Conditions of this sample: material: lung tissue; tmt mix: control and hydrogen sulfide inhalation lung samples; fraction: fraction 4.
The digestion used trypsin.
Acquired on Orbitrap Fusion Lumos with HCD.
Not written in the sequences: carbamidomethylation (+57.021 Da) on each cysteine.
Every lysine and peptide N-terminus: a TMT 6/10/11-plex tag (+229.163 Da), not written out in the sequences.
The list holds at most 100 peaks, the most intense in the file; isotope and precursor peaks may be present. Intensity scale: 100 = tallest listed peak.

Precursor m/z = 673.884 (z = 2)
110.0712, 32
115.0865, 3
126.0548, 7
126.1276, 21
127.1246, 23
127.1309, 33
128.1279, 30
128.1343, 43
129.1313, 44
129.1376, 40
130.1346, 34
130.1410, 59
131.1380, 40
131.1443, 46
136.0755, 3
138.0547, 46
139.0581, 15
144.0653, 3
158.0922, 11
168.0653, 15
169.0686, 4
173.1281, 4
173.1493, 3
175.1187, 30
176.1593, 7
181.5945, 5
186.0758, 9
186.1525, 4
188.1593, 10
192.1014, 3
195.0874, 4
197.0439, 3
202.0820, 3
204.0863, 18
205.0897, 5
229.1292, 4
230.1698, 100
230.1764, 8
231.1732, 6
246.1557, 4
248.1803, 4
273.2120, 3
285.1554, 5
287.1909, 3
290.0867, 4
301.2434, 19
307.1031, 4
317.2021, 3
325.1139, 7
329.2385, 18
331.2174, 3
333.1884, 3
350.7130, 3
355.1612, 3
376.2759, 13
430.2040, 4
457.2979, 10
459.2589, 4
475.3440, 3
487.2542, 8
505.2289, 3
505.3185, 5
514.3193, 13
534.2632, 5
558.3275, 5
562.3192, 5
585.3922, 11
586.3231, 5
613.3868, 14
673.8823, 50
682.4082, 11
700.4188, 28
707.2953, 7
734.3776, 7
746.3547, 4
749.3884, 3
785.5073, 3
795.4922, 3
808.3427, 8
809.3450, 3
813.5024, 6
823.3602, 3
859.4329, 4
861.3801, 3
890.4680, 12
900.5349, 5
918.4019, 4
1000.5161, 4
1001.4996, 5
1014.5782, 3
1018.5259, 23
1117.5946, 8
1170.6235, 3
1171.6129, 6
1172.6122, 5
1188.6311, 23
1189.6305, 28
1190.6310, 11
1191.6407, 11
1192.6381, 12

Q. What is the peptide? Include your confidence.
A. VQGVSISNSAR (almost certain)

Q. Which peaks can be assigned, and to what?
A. 175.1187 y1, 246.1557 y2, 333.1884 y3, 534.2632 y5, 734.3776 y7, 890.4680 y9, 1018.5259 y10, 329.2385 b1, 457.2979 b2, 514.3193 b3, 613.3868 b4, 700.4188 b5, 813.5024 b6, 900.5349 b7, 1014.5782 b8, 158.0922 y1-NH3, 229.1292 y2-NH3, 430.2040 y4-NH3, 1000.5161 y10-H2O, 1001.4996 y10-NH3, 682.4082 b5-H2O, 795.4922 b6-H2O, 301.2434 a1, 585.3922 a4, 785.5073 a6, 673.8823 p(2+), 285.1554 QGV internal, 230.1698 whole tag, 126.1276 reporter, 127.1246 reporter, 127.1309 reporter, 128.1279 reporter, 128.1343 reporter, 129.1313 reporter, 129.1376 reporter, 130.1346 reporter, 130.1410 reporter, 131.1380 reporter, 131.1443 reporter, 231.1732 whole tag 13C